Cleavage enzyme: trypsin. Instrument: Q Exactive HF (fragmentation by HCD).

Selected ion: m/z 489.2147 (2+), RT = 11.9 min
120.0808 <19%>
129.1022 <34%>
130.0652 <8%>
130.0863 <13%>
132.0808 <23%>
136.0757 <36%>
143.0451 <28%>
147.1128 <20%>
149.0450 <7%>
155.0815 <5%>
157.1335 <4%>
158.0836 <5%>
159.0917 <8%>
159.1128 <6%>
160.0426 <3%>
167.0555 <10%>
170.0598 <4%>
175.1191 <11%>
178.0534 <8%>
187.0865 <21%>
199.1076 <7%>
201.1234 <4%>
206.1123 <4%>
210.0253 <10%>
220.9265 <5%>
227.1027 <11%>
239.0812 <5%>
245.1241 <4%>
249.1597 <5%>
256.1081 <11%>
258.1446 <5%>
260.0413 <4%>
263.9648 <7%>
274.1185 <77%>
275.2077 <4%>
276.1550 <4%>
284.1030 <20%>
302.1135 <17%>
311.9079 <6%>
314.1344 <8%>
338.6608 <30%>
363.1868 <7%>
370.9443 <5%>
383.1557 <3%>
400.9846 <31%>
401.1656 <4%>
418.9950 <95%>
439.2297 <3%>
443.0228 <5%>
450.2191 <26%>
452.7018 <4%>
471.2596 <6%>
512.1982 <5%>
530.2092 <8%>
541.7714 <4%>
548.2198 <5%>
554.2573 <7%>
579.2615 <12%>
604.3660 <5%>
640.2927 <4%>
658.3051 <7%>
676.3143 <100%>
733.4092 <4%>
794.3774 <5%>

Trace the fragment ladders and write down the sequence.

At charge 2+, a precursor m/z of 489.2147 gives a neutral mass of 976.415 Da.

y series from the C-terminal end, starting value H2O + H+ (19.018):
y1 147.1128: +128.0950 = K
y2 276.1550: +129.0422 = E
y3 363.1868: +87.0318 = S
y4 450.2191: +87.0323 = S
y5 579.2615: +129.0424 = E
y6 676.3143: +97.0528 = P
MH+ minus the last y ion: 301.11 = possibly D + W (order not shown)

Partial sequence: <301.11>PESSEK.

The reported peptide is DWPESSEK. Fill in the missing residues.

DW weighs 301.106, for the gap of 301.11.
Whole peptide: calculated 976.414 Da, measured 976.415.

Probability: 0.99
Annotation:
147.1128: y1
276.1550: y2
363.1868: y3
450.2191: y4
579.2615: y5
676.3143: y6
338.6608: y6++
302.1135: b2
129.1022: y1-H2O
130.0863: y1-NH3
258.1446: y2-H2O
658.3051: y6-H2O
284.1030: b2-H2O
274.1185: a2
314.1344: int(PES)
401.1656: int(PESS)
530.2092: int(PESSE)
159.0917: Imm-W